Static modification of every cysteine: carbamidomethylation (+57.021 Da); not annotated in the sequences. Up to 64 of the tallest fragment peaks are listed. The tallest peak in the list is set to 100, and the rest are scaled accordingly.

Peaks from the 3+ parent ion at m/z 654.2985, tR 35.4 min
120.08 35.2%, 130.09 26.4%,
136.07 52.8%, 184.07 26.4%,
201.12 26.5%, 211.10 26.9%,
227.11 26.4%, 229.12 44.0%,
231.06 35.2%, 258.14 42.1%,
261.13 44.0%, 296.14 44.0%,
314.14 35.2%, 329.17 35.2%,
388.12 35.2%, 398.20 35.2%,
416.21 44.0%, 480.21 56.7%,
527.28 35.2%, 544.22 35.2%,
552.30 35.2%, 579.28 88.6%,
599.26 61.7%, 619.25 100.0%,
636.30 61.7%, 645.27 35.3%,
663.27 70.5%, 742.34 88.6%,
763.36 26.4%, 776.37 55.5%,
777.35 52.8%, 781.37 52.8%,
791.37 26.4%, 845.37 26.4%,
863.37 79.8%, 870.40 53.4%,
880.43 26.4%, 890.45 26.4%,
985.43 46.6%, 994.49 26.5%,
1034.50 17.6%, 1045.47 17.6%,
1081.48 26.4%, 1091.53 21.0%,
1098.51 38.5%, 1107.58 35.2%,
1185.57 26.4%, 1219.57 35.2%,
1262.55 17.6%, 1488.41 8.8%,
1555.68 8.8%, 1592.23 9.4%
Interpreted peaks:
* 130.09 = y1-NH3
* 136.07 = imm(Y)
* 416.21 = y4-CH4SO
* 480.21 = y4
* 579.28 = y5
* 599.26 = b5-CH4SO
* 645.27 = b5-H2O
* 663.27 = b5
* 742.34 = y6
* 845.37 = b7-H2O
* 863.37 = b7
* 870.40 = y7
* 985.43 = y8
* 1081.48 = y9-NH3
* 1098.51 = y9
* 1219.57 = b10
Peptide call: KEEEM(+15.99)ISLDQYVEGM(+15.99)K
Probability: 0.90
Monoisotopic mass: 1959.8805 Da
Precursor error: -3.5 ppm
Explained intensity: 41%
Cleavages seen: 7 of 15
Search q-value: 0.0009
Neutral mass: 1959.874 Da

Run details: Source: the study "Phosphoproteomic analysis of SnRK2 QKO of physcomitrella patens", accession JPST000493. Conditions of this sample: organism: Physcomitrella patens. The protein sample was treated with trypsin for digestion. The mass spectrometer used for acquisition was TripleTOF 5600.